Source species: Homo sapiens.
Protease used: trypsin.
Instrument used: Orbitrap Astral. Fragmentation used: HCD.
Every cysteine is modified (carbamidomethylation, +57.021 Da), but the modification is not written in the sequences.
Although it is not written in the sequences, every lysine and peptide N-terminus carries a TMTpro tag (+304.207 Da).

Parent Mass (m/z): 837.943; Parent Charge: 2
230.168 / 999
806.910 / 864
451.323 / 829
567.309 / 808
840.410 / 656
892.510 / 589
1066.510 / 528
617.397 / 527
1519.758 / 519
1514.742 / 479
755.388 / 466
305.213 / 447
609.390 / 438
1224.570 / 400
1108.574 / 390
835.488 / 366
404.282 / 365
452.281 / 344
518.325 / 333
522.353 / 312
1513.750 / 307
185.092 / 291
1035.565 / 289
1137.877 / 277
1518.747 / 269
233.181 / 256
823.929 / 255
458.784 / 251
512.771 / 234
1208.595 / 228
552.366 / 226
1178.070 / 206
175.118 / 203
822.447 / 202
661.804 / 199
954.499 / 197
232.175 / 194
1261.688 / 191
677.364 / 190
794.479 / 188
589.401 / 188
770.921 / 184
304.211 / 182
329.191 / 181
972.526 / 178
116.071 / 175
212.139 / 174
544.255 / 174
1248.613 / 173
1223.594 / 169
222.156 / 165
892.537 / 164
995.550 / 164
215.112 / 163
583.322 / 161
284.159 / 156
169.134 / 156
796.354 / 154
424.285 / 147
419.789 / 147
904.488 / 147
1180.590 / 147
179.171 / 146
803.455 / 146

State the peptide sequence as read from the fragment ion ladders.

Precursor (2+) at m/z 837.943: neutral mass 1673.871 Da.

y series, read from the C-terminus, starting from water plus a proton (19.018):
y1 451.323: +432.305 = K(+304.21)
y2 522.353: +71.030 = A
y3 609.390: +87.037 = S
y5 835.488: +226.098 = tentatively E + P, order unknown
y6 892.510: +57.022 = G
y8 1108.574: +216.064 = tentatively D + T, or E + S, order unknown
y9 1223.594: +115.020 = D
From the last y ion to the intact peptide (MH+): 451.28 = F with the terminal +304.21

b series (read from the N-terminus; start 1.007, a proton):
b1 452.281: +451.274 = F with the terminal +304.21
b2 567.309: +115.028 = D
b 840.410: +273.101 = tentatively C(+57.02) + L/I, or S + W, order unknown
b 1066.510: +226.100 = tentatively E + P, order unknown
b 1224.570: +158.060 = tentatively A + S, or G + T, order unknown
From the final b ion to the whole peptide (MH+ minus water): 432.30 = K(+304.21)

So far the sequence reads FD[gap 216.064]G[gap 226.100]SAK, with masses in place of the unread parts.

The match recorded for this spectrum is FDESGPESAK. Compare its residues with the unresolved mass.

ES weighs 216.075, for the gap of 216.064.
PE weighs 226.095, for the gap of 226.100.
Peptide mass: 1673.876 Da (calculated).

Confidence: 0.99
Assignments:
451.323,y1
522.353,y2
609.390,y3
835.488,y5
892.510,y6
1108.574,y8
1223.594,y9
452.281,b1
567.309,b2
840.410,b5
1066.510,b7
1224.570,b9
424.285,a1
305.213,tag ion